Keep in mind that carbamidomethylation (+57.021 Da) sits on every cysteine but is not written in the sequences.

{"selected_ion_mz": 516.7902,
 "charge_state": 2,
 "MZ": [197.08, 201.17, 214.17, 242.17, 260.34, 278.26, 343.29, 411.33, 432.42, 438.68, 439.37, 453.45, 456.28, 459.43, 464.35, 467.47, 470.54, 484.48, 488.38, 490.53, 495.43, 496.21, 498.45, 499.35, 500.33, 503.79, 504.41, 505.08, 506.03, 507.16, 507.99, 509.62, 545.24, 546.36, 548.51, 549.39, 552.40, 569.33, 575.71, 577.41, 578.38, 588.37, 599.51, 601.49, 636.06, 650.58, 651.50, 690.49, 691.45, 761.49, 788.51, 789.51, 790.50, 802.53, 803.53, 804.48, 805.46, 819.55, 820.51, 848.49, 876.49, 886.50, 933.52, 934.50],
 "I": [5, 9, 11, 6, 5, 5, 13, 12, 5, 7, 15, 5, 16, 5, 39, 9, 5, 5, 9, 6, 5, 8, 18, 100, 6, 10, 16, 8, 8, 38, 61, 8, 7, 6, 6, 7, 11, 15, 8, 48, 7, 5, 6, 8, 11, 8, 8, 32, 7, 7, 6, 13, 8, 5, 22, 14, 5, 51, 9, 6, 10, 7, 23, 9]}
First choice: VNELISVMK (0.99)
Precursor error: -2.6 ppm
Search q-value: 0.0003
From protein: RAP domain-containing protein (A0A8W8NFA8)
Residues: 227-235
Residues the ladder does not order: S6-V7
Fragment assignments:
| m/z | ion |
|---|---|
| 197.08 | b2-NH3 |
| 214.17 | b2 |
| 278.26 | y2 |
| 343.29 | b3 |
| 439.37 | b4-NH3 |
| 456.28 | b4 |
| 464.35 | y4 |
| 467.47 | y8^2+ |
| 507.99 | precursor-H2O^2+ |
| 552.40 | b5-NH3 |
| 569.33 | b5 |
| 577.41 | y5 |
| 578.38 | y5 13C |
| 690.49 | y6 |
| 691.45 | y6 13C |
| 802.53 | y7-NH3 |
| 819.55 | y7 |
| 820.51 | y7 13C |
| 886.50 | b8 |
| 933.52 | y8 |
| 934.50 | y8 13C |

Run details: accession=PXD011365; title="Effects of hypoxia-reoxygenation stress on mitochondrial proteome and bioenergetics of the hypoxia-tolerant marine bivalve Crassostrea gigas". The sample was obtained from Magallana gigas. Sample details: material: gill mitochondria; extract: phosphoprotein-enriched mitochondrial proteins. The peptides come from proteins digested with trypsin. Expect fragment mass errors of up to 0.5 m/z.